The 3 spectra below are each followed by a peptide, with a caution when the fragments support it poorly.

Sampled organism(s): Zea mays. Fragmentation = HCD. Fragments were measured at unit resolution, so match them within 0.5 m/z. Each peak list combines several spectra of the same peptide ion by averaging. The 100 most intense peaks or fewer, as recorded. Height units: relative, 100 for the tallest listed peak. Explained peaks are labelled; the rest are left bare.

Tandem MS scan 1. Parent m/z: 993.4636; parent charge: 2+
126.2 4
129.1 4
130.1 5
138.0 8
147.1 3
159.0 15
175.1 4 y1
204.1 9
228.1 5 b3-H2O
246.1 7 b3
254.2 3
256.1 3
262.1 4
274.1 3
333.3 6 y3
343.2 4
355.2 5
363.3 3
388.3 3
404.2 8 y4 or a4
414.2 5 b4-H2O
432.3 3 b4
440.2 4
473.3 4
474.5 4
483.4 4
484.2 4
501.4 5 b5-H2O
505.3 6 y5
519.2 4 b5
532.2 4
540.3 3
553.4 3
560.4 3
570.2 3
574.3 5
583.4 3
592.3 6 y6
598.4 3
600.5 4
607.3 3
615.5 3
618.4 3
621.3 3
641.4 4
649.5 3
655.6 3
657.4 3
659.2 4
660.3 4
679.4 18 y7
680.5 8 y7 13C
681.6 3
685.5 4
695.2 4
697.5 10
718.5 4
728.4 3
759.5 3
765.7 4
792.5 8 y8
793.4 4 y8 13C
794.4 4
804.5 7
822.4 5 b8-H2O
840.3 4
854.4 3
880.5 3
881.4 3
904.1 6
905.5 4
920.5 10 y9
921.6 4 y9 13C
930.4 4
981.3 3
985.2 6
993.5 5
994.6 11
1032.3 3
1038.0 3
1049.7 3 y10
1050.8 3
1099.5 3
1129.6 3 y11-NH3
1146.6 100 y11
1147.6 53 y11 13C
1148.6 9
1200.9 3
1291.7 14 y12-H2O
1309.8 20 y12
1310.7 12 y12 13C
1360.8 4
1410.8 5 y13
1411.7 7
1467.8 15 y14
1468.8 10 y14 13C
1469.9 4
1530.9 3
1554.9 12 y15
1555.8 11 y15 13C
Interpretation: ASSWSGTYPEQLSSTAASR
Confidence: 99%
Other possibilities: nothing close
Bonds covered: 14 of 18 | Order not shown by the fragments: A1-S3, T15-A16, A17-S18

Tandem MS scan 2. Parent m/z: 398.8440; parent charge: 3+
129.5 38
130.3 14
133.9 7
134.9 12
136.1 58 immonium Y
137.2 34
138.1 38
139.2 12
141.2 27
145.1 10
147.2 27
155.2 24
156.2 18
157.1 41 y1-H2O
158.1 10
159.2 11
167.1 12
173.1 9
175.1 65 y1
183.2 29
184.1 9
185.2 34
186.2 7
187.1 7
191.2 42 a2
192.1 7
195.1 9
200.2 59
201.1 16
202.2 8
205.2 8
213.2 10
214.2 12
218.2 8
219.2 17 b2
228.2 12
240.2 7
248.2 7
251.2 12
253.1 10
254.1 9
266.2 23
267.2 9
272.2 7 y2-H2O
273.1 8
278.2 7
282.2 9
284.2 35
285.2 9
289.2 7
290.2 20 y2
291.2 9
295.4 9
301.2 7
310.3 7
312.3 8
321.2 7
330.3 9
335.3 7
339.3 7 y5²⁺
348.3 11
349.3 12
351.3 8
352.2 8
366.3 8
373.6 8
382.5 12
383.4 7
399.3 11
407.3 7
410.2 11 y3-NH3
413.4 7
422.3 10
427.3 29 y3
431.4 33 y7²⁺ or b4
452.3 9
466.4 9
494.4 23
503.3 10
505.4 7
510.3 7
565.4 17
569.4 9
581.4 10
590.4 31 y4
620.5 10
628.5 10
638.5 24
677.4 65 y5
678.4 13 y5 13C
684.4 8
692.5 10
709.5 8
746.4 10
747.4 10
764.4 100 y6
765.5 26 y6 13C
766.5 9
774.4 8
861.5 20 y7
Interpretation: FADPSSYHDR
Confidence: 99%
Other possibilities: nothing close
Bonds covered: 8 of 9 | Order not shown by the fragments: F1-A2

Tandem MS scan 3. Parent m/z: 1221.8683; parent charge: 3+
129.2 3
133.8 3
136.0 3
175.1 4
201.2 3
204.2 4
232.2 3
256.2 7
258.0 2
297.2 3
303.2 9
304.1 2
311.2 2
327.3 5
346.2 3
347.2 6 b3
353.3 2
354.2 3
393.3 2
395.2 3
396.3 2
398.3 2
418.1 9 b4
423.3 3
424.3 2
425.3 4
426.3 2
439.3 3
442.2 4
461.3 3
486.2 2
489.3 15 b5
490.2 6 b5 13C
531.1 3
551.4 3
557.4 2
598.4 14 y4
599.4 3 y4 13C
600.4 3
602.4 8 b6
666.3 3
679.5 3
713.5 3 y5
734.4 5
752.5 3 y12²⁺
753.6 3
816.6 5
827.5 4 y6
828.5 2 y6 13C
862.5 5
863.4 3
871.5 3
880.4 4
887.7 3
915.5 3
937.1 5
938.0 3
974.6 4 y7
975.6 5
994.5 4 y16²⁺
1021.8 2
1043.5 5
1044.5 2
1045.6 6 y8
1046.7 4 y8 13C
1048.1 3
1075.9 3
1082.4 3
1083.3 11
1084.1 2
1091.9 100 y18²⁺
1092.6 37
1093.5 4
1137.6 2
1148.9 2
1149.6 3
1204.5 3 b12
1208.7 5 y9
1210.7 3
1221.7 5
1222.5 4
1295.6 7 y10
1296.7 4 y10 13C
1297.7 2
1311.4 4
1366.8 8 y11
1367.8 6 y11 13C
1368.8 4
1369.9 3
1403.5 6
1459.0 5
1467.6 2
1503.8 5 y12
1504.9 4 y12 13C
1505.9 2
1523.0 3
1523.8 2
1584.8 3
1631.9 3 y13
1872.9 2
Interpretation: ADC(+57.02)AAIQQ(+0.98)GGAC(+57.02)YDPPDLQQHASYAFNDYFLR
Confidence: 65%
Other possibilities: ADC(+57.02)AAIQ(+0.98)QGGAC(+57.02)YDPPDLQQHASYAFNDYFLR (confidence 30%)
Localization is not certain.